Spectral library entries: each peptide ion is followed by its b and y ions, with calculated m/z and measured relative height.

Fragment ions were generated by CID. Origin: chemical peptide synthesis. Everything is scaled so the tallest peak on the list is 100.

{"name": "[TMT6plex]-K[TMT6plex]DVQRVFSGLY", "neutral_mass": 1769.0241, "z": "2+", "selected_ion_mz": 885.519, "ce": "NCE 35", "ions": [[702.455, 100, "b2"], [1068.584, 99, "y9"], [794.982, 59, "b10^2+"], [738.440, 56, "b9^2+"], [929.582, 25, "b4"], [534.795, 19, "y9^2+"], [543.345, 19, "b5^2+"], [587.428, 19, "b1"], [666.414, 18, "b7^2+"], [1183.611, 18, "y10"], [709.930, 14, "b8^2+"], [841.457, 13, "y7"], [1184.752, 12, "b6"], [592.879, 11, "b6^2+"], [352.187, 8, "y3"], [801.523, 7, "b3"], [969.515, 6, "y8"], [586.287, 5, "y5"], [685.356, 3, "y6"], [1085.683, 3, "b5"], [1331.820, 2, "b7"], [485.261, 1, "y8^2+"], [592.309, 1, "y10^2+"], [1475.873, 1, "b9"]]}

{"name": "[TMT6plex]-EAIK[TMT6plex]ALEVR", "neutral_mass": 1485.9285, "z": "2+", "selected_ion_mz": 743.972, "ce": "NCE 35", "ions": [[1213.756, 100, "b7"], [564.869, 58, "y8^2+"], [274.187, 49, "y2"], [607.381, 48, "b7^2+"], [656.916, 36, "b8^2+"], [1312.824, 27, "b8"], [1128.730, 23, "y8"], [1084.713, 17, "b6"], [543.334, 16, "b3"], [359.213, 15, "b1"], [900.592, 15, "b4"], [944.609, 15, "y6"], [542.860, 13, "b6^2+"], [587.351, 13, "y5"], [971.629, 13, "b5"], [486.318, 12, "b5^2+"], [1057.693, 12, "y7"], [430.250, 11, "b2"], [450.800, 5, "b4^2+"], [472.808, 5, "y6^2+"], [516.314, 5, "y4"], [529.350, 5, "y7^2+"], [403.230, 4, "y3"]]}

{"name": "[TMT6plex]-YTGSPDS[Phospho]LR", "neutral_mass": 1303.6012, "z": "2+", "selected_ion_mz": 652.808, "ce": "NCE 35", "ions": [[638.335, 100, "b4"], [288.203, 70, "y2"], [850.414, 44, "b6"], [455.201, 29, "y3"], [551.303, 24, "b3"], [570.228, 23, "y4"], [377.660, 16, "y6^2+"], [393.234, 16, "b1"], [494.281, 16, "b2"], [735.387, 15, "b5"], [667.281, 14, "y5"], [406.171, 12, "y7^2+"], [1130.497, 11, "b8"], [456.695, 8, "y8^2+"], [811.335, 7, "y7"], [754.313, 5, "y6"], [912.382, 5, "y8"], [1017.413, 5, "b7"], [334.144, 2, "y5^2+"]]}

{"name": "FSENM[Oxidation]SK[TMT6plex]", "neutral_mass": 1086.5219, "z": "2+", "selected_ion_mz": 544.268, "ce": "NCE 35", "ions": [[463.308, 100, "y2"], [376.276, 51, "y1"], [724.386, 40, "y4"], [610.343, 32, "y3"], [470.734, 31, "y6^2+"], [362.697, 28, "y4^2+"], [427.218, 26, "y5^2+"], [625.229, 20, "b5"], [478.193, 16, "b4"], [853.429, 8, "y5"], [235.108, 5, "b2"], [364.150, 5, "b3"], [712.261, 5, "b6"], [940.461, 2, "y6"]]}

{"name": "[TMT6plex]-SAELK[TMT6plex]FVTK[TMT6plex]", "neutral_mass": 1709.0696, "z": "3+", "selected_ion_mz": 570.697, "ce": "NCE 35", "ions": [[494.316, 100, "b5^2+"], [617.384, 88, "b7^2+"], [597.405, 84, "y6^2+"], [477.323, 61, "y2"], [517.282, 41, "b3"], [723.460, 37, "y4"], [697.445, 36, "y8^2+"], [667.908, 33, "b8^2+"], [540.863, 23, "y5^2+"], [661.926, 23, "y7^2+"], [576.392, 22, "y3"], [376.276, 20, "y1"], [630.366, 11, "b4"], [388.239, 9, "b2"], [317.202, 7, "b1"], [288.700, 4, "y3^2+"], [1233.761, 2, "b7"], [987.624, 1, "b5"], [1080.718, 1, "y5"], [1134.692, 1, "b6"], [1322.845, 1, "y7"]]}

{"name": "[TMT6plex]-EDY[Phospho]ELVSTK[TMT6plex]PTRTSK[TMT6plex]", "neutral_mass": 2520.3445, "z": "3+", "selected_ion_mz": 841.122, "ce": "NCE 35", "ions": [[802.405, 100, "b9^2+"], [732.451, 50, "y9^2+"], [1024.563, 41, "y13^2+"], [474.240, 29, "b2"], [1058.464, 18, "b6"], [638.411, 16, "y7^2+"], [781.985, 16, "y10^2+"], [688.935, 13, "y8^2+"], [821.504, 13, "y5"], [459.782, 12, "y6^2+"], [1030.029, 12, "b13^2+"], [918.557, 9, "y6"], [959.396, 8, "b5"], [359.213, 6, "b1"], [1073.545, 6, "b14^2+"], [1082.077, 6, "y14^2+"], [903.048, 5, "y12^2+"], [564.355, 4, "y3"], [901.455, 4, "b11^2+"], [979.505, 4, "b12^2+"], [376.276, 3, "y1"], [463.308, 3, "y2"], [717.269, 3, "b3"], [720.457, 2, "y4"], [846.312, 2, "b4"], [1463.895, 2, "y9"], [1603.802, 1, "b9"]]}

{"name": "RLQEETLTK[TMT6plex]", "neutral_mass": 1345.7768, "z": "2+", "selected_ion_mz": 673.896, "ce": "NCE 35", "ions": [[656.336, 100, "b5"], [1190.683, 57, "y8"], [691.455, 38, "y4"], [376.276, 29, "y1"], [527.294, 29, "b4"], [820.498, 29, "y5"], [477.323, 23, "y2"], [595.845, 14, "y8^2+"], [590.407, 12, "y3"], [971.516, 11, "b8"], [949.540, 8, "y6"], [870.468, 5, "b7"], [1077.599, 5, "y7"], [398.251, 4, "b3"], [757.384, 4, "b6"], [475.274, 3, "y6^2+"], [270.192, 2, "b2"], [486.261, 2, "b8^2+"], [539.303, 1, "y7^2+"]]}

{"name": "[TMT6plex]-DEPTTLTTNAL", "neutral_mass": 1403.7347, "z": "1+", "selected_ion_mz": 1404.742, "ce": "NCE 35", "ions": [[1273.647, 100, "b10"], [1202.610, 83, "b9"], [886.472, 66, "b6"], [987.520, 41, "b7"], [773.388, 38, "b5"], [474.240, 29, "b2"], [1088.567, 20, "b8"], [672.340, 15, "b4"], [931.509, 9, "y9"], [1060.552, 8, "y10"], [571.292, 4, "b3"]]}

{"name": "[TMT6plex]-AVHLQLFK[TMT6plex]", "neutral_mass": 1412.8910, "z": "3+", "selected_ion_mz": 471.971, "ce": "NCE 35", "ions": [[389.742, 100, "b5^2+"], [523.344, 65, "y2"], [636.428, 53, "y3"], [446.284, 51, "b6^2+"], [537.335, 43, "b3"], [376.276, 32, "y1"], [269.171, 20, "b3^2+"], [650.419, 19, "b4"], [325.713, 15, "b4^2+"], [400.276, 13, "b2"], [764.487, 11, "y4"], [439.289, 7, "y5^2+"], [262.176, 4, "y2^2+"], [519.819, 4, "b7^2+"], [301.207, 2, "b1"], [382.747, 2, "y4^2+"], [507.819, 1, "y6^2+"], [778.477, 1, "b5"]]}